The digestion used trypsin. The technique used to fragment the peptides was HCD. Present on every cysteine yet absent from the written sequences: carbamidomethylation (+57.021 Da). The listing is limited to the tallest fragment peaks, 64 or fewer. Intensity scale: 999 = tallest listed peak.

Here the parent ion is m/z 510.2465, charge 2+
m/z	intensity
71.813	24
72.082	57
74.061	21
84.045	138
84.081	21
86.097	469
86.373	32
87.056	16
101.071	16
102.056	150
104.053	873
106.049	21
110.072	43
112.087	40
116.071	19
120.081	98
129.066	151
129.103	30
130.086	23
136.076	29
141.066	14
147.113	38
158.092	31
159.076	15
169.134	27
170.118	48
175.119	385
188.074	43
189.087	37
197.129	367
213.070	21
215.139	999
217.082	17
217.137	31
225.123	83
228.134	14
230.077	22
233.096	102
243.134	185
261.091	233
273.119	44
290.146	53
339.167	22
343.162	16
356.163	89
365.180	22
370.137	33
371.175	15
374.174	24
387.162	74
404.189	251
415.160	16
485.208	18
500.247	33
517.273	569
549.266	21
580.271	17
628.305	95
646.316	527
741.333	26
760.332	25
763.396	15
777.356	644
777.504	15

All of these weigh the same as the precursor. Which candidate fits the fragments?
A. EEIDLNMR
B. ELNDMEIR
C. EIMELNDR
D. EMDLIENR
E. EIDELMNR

Choice C (EIMELNDR). Ion types: b and y; matched: 1 for A, 3 for B, 8 for C, 2 for D and 3 for E.

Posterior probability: 0.99
Interpreted peaks: 215.139 = a2, 104.053 = Imm-M, 777.356 = y6, 517.273 = y4, 646.316 = y5, 86.097 = Imm-L/I, 175.119 = y1, 404.189 = y3, 261.091 = internal-ME, 243.134 = b2, 102.056 = a1, 84.045 = Imm-E-H2O, 233.096 = internal-ME-CO, 628.305 = y5-H2O, 356.163 = b3-H2O, 225.123 = b2-H2O, 387.162 = y3-NH3, 290.146 = y2, 273.119 = y2-NH3, 112.087 = Imm-R-NH3, 500.247 = y4-NH3, 158.092 = y1-NH3, 760.332 = y6-NH3, 374.174 = b3, 230.077 = internal-ND, 485.208 = b4-H2O, 343.162 = internal-LND, 87.056 = Imm-N, 228.134 = internal-LN